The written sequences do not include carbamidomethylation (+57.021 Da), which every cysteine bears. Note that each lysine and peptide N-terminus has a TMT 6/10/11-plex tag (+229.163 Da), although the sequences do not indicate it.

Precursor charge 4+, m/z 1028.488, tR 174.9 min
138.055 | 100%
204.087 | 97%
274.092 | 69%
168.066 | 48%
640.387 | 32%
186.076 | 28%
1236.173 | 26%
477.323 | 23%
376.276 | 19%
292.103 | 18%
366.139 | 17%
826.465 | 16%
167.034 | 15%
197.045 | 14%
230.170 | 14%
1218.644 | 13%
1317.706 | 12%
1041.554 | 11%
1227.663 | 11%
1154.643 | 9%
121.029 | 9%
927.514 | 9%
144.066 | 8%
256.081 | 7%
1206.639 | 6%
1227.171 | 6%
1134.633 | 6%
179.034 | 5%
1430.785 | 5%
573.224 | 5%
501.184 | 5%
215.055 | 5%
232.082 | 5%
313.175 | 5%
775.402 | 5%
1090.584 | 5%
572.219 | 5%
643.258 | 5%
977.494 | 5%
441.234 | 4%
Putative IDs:
* LNDTTLQVLNTWYTK, glycosylated (about 1841 Da of glycan, composition uncertain), taking the precursor as the M+2 isotope peak | 0.90
Neutral mass: 4109.923 Da
Explained peaks:
mz,ion
138.055,HexNAc fragment
204.087,HexNAc
274.092,NeuAc-H2O
168.066,HexNAc-2H2O
640.387,y3
186.076,HexNAc-H2O
1236.173,Y1^2
477.323,y2
376.276,y1
292.103,NeuAc
366.139,HexHexNAc
826.465,y4
230.170,tag ion
1041.554,y6
1154.643,y7
927.514,y5
144.066,HexNAc fragment
1134.633,Y0^2

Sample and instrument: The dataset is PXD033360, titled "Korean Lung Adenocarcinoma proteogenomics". Taxon: Homo sapiens. Conditions of this sample: material: lung tissue; clinical group: never-smoker lung adenocarcinoma without EGFR or ALK alteration; extract: tryptic peptides, high-pH reversed-phase fraction, global proteome; fraction: 11. Proteins were digested with trypsin. Which instrument and fragmentation? Q Exactive and HCD.